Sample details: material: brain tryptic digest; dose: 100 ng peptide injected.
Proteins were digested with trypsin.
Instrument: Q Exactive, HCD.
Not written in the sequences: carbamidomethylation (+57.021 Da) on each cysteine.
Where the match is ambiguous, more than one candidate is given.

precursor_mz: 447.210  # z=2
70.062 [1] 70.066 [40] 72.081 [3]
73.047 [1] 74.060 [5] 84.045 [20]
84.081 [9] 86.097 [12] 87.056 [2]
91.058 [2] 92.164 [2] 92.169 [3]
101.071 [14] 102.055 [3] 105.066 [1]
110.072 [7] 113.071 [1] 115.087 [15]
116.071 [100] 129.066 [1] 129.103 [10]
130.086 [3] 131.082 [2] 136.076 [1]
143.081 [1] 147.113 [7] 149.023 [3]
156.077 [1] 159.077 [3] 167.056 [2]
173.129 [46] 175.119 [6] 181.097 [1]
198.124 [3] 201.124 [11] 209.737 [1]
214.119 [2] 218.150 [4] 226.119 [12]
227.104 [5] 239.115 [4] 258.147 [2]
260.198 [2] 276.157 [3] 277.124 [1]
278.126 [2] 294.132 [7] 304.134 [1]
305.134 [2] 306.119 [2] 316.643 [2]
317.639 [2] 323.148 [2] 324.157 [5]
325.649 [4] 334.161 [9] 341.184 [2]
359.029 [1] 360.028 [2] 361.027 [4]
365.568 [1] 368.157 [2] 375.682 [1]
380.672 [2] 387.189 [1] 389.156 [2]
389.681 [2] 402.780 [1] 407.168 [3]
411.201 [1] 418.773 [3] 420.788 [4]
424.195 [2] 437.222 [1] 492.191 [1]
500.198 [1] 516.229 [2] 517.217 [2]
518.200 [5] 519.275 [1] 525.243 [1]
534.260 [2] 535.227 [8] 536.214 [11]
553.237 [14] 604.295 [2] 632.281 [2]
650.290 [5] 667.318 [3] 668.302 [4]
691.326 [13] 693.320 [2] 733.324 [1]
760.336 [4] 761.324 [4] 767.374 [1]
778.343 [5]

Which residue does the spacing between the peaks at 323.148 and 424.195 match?
Observed difference: 101.047. Matching residue: threonine (T). Residue mass: 101.048.

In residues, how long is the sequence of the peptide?
8 amino acid residues.

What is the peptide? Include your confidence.
QGHTEPQP 0.95

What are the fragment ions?
70.066,imm(P)
74.060,imm(T)
84.045,imm(E-H2O)
101.071,a1
102.055,imm(E)
110.072,imm(H)
116.071,y1
226.119,y2-H2O
227.104,y2-NH3
239.115,int. HT
277.124,b5++
305.134,b3-H2O
306.119,b3-NH3
316.643,b6-H2O++
323.148,b3
324.157,y3-NH3
325.649,b6++
341.184,y3
368.157,int. HTE
380.672,b7-H2O++
389.681,b7++
407.168,b4-NH3
424.195,b4
525.243,a5
535.227,b5-H2O
536.214,b5-NH3
553.237,b5
632.281,b6-H2O
650.290,b6
760.336,b7-H2O
761.324,b7-NH3
778.343,b7

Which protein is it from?
Cytosolic acyl coenzyme A thioester hydrolase (Acot7, Q91V12), residues 374 to 381.